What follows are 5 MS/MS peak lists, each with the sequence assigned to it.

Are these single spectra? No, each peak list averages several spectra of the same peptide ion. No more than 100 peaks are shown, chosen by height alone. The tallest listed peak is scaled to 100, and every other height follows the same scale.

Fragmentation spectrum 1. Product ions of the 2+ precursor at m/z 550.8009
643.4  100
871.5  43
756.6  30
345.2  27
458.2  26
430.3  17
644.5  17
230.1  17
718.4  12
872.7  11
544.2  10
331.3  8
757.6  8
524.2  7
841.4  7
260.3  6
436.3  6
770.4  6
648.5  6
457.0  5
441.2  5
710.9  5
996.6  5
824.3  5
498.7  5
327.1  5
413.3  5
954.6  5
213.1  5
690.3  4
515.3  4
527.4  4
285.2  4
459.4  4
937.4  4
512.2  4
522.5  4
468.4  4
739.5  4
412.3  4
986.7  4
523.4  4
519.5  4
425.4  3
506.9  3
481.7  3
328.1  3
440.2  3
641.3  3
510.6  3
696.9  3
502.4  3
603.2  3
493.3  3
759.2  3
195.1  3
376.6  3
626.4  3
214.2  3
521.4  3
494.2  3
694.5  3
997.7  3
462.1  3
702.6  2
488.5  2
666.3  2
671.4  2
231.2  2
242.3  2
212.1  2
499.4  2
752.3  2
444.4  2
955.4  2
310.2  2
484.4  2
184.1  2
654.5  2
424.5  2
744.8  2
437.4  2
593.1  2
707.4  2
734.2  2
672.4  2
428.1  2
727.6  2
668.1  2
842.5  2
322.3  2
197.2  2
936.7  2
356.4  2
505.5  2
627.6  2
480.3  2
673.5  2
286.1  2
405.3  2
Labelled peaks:
y2 +LK 260.3
y3 +A 331.3
y4 +V 430.3
y5 +N 544.2
y6 +V 643.4
y7 +I 756.6
y8 +D 871.5
b2 +ND 230.1
b3 +D 345.2
b4 +I 458.2
b6 +VN 671.4
b7 +V 770.4
b8 +A 841.4
b9 +L 954.6
y4-H2O 412.3
y4-NH3 413.3
y6-NH3 626.4
y7-NH3 739.5
b2-H2O 212.1
b2-NH3 213.1
b3-H2O 327.1
b4-H2O 440.2
b4-NH3 441.2
b4 13C 459.4
y6 13C 644.5
y7 13C 757.6
b8 13C 842.5
b9 13C 955.4
ID: NDDIVNVALK, firm, 99%
Taxon: Schizosaccharomyces pombe
Order taken from the database: N1-D2

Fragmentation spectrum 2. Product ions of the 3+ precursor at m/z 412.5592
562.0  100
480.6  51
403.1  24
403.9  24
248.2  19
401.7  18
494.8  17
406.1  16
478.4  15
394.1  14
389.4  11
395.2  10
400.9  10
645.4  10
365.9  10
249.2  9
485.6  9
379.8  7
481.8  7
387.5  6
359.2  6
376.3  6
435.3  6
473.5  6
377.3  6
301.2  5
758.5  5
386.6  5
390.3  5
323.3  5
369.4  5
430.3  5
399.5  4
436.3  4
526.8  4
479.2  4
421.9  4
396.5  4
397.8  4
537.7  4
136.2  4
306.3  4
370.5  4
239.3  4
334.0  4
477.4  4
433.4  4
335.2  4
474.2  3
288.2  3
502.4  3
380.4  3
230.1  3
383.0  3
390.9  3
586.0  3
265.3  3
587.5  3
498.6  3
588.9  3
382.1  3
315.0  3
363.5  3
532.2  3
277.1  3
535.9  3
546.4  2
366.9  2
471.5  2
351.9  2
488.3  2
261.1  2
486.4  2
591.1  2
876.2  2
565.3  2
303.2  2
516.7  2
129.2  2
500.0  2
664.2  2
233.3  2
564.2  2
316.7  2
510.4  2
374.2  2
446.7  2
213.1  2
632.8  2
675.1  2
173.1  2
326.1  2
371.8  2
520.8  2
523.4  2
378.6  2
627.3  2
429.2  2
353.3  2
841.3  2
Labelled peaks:
y2 +TK 248.2
y4 +TE 478.4
y8²⁺ 480.6
y9²⁺ +Y 562.0
b3 +LYR 433.4
b5 +PD 645.4
b6 +I 758.5
b8²⁺ +TE 494.8
Y immonium 136.2
y4 13C 479.2
ID: LYRPDITETK, firm, 99%
Taxon: Schizosaccharomyces pombe
Order taken from the database: P4-D5, T7-E8, T9-K10

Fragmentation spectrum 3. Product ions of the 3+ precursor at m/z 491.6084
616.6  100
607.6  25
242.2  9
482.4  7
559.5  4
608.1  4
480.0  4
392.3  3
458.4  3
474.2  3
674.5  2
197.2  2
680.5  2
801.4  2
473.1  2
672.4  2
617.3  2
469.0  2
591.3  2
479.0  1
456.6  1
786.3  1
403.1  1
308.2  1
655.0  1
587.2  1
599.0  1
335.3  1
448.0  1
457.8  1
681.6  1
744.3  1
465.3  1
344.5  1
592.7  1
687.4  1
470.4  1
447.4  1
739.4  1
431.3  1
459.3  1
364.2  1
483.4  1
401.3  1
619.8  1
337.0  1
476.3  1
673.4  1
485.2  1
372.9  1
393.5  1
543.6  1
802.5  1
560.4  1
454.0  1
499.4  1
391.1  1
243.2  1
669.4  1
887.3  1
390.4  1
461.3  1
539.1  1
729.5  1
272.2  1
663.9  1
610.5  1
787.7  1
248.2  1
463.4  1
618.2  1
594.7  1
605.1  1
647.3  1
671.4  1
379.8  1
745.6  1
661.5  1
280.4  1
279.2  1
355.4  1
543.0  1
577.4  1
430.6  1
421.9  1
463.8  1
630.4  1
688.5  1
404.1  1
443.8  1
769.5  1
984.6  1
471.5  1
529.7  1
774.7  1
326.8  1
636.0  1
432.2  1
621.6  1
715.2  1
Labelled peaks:
y4 458.4
y8 801.4
y12²⁺ 616.6
y13²⁺ +K 680.5
b2 +IK 242.2
b6 672.4
y8-H2O²⁺ 392.3
y12-H2O²⁺ 607.6
y4 13C 459.3
b6 13C 673.4
y8 13C 802.5
ID: IKPGFEGGQTPITK, good, 90%
Taxon: Schizosaccharomyces pombe
Order taken from the database: P3-E6, G7-T10, P11-K14

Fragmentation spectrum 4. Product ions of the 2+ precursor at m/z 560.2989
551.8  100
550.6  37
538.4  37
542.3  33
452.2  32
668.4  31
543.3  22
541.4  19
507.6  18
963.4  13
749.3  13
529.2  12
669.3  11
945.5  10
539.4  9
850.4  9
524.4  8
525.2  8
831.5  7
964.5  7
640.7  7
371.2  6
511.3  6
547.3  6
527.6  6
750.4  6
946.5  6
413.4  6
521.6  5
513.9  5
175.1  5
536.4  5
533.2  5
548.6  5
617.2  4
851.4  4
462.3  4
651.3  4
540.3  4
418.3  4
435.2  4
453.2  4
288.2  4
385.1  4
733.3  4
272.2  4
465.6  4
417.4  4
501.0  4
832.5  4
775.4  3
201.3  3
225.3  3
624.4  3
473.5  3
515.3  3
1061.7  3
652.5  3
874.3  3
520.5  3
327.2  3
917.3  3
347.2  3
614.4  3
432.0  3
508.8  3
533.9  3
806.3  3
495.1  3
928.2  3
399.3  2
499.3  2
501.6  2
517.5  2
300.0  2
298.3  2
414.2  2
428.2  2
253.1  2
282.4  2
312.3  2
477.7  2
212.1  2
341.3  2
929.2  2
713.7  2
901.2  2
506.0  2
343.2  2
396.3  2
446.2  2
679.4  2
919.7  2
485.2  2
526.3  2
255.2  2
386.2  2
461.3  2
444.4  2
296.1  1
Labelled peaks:
y1 +R 175.1
y3 +YN 452.2
y6 +PAE 749.3
y7 +T 850.4
y8 +L 963.4
b3 +RLT 371.2
b6 +PAE 668.4
b7 +Y 831.5
b8 +N 945.5
y3-NH3 435.2
b2-NH3 253.1
b6-NH3 651.3
a3 343.2
a5 511.3
y3 13C 453.2
b6 13C 669.3
y6 13C 750.4
b7 13C 832.5
y7 13C 851.4
y8 13C 964.5
ID: RLTPAEYNR, firm, 99%
Taxon: Schizosaccharomyces pombe
Order taken from the database: P4-E6

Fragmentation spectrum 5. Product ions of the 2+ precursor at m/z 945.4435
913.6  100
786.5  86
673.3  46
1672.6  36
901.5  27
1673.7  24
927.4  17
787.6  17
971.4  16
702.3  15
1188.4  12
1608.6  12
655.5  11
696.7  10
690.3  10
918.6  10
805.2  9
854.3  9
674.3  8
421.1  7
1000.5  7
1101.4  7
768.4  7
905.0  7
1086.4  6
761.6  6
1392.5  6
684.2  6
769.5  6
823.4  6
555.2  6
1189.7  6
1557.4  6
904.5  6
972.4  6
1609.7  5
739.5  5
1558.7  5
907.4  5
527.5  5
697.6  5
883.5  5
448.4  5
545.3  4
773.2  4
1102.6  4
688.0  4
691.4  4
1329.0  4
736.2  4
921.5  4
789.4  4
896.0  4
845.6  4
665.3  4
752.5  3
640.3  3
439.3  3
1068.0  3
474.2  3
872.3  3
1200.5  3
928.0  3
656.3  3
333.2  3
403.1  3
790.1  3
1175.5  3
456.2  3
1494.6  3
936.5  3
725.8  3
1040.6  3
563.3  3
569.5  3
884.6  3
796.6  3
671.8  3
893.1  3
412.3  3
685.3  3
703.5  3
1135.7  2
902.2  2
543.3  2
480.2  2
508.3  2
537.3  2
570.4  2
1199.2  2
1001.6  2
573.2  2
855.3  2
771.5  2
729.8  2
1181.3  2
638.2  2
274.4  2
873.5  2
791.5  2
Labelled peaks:
y3 +DAK 333.2
y6 +PKD 673.3
y7 +L 786.5
y8 +D 901.5
y9 +V 1000.5
y10 +T 1101.4
y11 +S 1188.4
y13 +GM[Oxidation] 1392.5
y13²⁺ 696.7
y15 +SE 1608.6
y15²⁺ 805.2
y16²⁺ +V 854.3
b6 555.2
b7 +M[Oxidation] 702.3
b8 +S 789.4
b16 1672.6
y7-H2O 768.4
y8-H2O 883.5
b5-H2O 480.2
b6-H2O 537.3
b7-H2O 684.2
b10-H2O 971.4
b11-H2O 1086.4
b12-NH3 1200.5
y7 13C 787.6
y8-H2O 13C 884.6
y9 13C 1001.6
y10 13C 1102.6
y15 13C 1609.7
b16 13C 1673.7
ID: Q[Gln->pyro-Glu]AVSEGM[Oxidation]STVDLPKDDAK, firm, 99%
Taxon: Schizosaccharomyces pombe
Order taken from the database: Q1-A2, S4-E5, P13-D15, A17-K18

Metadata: This one is from Schizosaccharomyces pombe. Ion dissociation was performed by CID. MS2 resolution: low (0.5 m/z tolerance).